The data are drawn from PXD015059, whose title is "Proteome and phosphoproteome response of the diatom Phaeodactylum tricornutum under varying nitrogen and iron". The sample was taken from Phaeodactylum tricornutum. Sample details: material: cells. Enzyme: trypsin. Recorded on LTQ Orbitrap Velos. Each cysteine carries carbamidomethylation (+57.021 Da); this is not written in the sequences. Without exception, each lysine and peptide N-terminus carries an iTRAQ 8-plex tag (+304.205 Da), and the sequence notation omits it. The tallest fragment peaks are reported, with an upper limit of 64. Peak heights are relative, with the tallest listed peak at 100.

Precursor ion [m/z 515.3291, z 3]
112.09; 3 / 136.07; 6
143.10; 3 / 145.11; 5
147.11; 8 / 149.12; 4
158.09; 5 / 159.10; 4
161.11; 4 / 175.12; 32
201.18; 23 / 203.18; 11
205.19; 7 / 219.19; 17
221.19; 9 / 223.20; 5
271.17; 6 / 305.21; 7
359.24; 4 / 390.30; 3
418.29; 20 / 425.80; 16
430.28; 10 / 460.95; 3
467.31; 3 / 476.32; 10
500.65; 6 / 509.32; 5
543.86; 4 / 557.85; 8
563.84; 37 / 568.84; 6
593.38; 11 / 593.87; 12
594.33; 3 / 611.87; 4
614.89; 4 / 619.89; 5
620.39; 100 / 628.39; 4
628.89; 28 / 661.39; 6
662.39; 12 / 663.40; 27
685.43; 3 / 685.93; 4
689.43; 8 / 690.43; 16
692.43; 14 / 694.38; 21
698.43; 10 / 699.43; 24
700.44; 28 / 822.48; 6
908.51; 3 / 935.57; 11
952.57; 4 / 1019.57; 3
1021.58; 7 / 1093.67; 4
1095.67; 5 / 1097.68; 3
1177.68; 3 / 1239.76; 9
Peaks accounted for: b6-NH3 2+ = 620.39, y7 2+ = 563.84, y1 = 175.12, b6 2+ = 628.89, y6 = 694.38, b1 = 418.29, b2 2+ = 425.80, b5 2+ = 593.38, b3 2+ = 476.32, y4 = 430.28, b6-NH3 = 1239.76, b4 2+ = 557.85, intact tag = 305.21, imm(Y) = 136.07, y2-NH3 = 271.17, y1-NH3 = 158.09, b6-H2O 2+ = 619.89, p-H2O 3+ = 509.32, b7 2+ 13C = 685.93, y3 = 359.24, a1 = 390.30, b4-NH3 = 1097.68, b3-H2O 2+ = 467.31, b7 2+ = 685.43, imm(R-NH3) = 112.09
Best hit: LKTYAALR
Conf.: almost certain
Modifications: only the fixed ones
Molecular formula: C57[13C]14H122N18[15N]2O17
Theoretical neutral mass: 1542.9707 Da
Precursor mass error: -3.4 ppm
Explained intensity: 52%
Bond coverage: 7 of 7
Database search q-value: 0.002
Measured neutral mass: 1542.965 Da
Order not fixed by the main ion series: none